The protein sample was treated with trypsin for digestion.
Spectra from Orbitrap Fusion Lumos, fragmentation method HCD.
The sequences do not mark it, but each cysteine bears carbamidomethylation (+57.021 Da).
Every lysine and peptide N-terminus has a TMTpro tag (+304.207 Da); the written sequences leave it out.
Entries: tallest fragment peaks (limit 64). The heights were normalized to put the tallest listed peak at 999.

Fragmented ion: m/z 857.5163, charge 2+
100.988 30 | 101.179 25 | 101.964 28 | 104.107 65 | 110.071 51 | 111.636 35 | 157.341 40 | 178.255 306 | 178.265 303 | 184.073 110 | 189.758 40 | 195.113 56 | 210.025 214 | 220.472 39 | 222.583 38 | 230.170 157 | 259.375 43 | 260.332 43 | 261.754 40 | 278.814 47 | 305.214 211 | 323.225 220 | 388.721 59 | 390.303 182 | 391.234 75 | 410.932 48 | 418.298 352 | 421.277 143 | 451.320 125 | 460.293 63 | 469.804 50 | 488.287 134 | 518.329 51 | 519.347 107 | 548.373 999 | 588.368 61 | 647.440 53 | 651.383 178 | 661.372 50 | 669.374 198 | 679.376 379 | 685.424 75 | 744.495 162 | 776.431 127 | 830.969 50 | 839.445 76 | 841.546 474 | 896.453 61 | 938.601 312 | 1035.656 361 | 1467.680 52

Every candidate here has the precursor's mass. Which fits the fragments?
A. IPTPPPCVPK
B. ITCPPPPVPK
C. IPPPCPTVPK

Option B. Ion matches (b and y): 4 for A, 14 for B and 4 for C.

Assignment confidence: 0.99
Annotated peaks: {"195.113": "internal PP", "305.214": "tag ion", "390.303": "a1", "391.234": "internal PPPV", "418.298": "b1", "421.277": "y5^2+", "451.320": "y1", "469.804": "y6^2+", "488.287": "internal PPPPV", "518.329": "y7^2+", "519.347": "b2", "548.373": "y2", "647.440": "y3", "651.383": "a3", "661.372": "b3-H2O", "679.376": "b3", "744.495": "y4", "776.431": "b4", "841.546": "y5", "938.601": "y6", "1035.656": "y7"}